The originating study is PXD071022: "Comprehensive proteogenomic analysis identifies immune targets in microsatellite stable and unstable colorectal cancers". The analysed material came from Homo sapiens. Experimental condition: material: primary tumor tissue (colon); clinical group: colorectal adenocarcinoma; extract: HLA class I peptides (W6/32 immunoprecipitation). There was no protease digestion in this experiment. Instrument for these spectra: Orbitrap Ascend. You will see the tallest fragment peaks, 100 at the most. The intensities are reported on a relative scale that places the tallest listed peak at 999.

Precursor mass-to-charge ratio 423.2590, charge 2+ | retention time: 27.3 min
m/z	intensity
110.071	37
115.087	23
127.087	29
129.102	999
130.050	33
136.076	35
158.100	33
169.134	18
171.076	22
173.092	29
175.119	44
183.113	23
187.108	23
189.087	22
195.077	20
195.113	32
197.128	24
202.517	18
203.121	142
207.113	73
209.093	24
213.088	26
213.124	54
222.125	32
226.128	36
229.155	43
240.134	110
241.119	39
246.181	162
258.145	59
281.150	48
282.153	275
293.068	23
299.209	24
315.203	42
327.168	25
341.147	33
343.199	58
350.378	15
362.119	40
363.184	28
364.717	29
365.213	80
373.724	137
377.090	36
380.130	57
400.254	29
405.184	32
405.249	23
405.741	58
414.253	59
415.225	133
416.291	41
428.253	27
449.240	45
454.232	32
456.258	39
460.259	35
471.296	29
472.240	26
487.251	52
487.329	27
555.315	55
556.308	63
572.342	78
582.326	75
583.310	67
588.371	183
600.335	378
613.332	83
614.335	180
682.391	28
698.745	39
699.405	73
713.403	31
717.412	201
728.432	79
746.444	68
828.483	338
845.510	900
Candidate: KETAGLKV (confidence 99%)
Mods: none; Matched intensity: 40%; Bonds covered: 7 of 7; From protein: Caldesmon (CALD1, Q05682); Position in protein: 733-740; Order not shown by the fragments: none
Matched peaks: 229.155 (y(2)-NH3) | 240.134 (b(2)-H2O) | 241.119 (b(2)-NH3) | 246.181 (y(2)) | 258.145 (b(2)) | 299.209 (internal GLK) | 343.199 (internal TAGL) | 364.717 (b(7)++) | 414.253 (parent-H2O++) | 416.291 (y(4)) | 487.251 (b(5)) | 487.329 (y(5)) | 572.342 (a(6)) | 582.326 (b(6)-H2O) | 583.310 (b(6)-NH3) | 588.371 (y(6)) | 600.335 (b(6)) | 699.405 (y(7)-H2O) | 717.412 (y(7)) | 728.432 (b(7)) | 845.510 (parent)